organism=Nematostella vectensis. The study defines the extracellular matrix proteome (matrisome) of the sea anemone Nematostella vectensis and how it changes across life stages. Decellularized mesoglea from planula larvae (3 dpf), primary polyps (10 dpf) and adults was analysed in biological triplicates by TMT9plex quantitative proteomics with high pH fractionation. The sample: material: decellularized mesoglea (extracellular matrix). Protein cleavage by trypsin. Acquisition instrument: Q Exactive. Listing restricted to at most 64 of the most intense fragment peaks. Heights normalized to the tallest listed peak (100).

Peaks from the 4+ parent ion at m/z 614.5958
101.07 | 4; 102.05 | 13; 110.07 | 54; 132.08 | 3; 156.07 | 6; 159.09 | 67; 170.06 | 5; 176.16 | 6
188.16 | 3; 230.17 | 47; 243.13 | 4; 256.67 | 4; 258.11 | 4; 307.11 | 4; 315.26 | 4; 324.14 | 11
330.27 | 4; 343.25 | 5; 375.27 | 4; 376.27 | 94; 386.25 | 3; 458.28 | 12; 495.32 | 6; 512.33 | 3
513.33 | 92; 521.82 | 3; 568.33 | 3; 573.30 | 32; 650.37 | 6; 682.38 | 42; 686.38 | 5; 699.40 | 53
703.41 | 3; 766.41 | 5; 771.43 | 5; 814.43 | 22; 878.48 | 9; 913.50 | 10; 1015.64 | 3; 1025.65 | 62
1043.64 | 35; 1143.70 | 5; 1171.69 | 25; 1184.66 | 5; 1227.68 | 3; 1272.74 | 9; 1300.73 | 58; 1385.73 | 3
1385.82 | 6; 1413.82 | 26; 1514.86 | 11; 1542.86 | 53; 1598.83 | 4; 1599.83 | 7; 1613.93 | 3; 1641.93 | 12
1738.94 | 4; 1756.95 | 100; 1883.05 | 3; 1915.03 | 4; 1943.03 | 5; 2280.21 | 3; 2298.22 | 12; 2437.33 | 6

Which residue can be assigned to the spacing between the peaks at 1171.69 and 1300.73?
Delta = 129.04; match: glutamate (E) (residue mass 129.04).

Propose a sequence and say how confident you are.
{"[TMT6plex]-LDDLK[TMT6plex]QELEVDWHK[TMT6plex]": "confident"}

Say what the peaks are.
mz,ion
1756.95,b11
376.27,y1
513.33,y2
159.09,immonium W
1300.73,b7
110.07,immonium H
699.40,y3
1542.86,b9
230.17,intact tag
682.38,y3-NH3
1043.64,b5
573.30,b3
1413.82,b8
1171.69,b6
814.43,y4
102.05,immonium E
1641.93,b10
458.28,b2
324.14,int(WH)
1514.86,a9
913.50,y5
1272.74,a7
1385.82,a8
495.32,y2-H2O
686.38,b4
343.25,b1
1143.70,a6
1943.03,b12
101.07,immonium Q
243.13,int(EL)
1738.94,b11-H2O
1915.03,a12
258.11,int(QE)
315.26,a1
1015.64,a5
1613.93,a10
1883.05,y11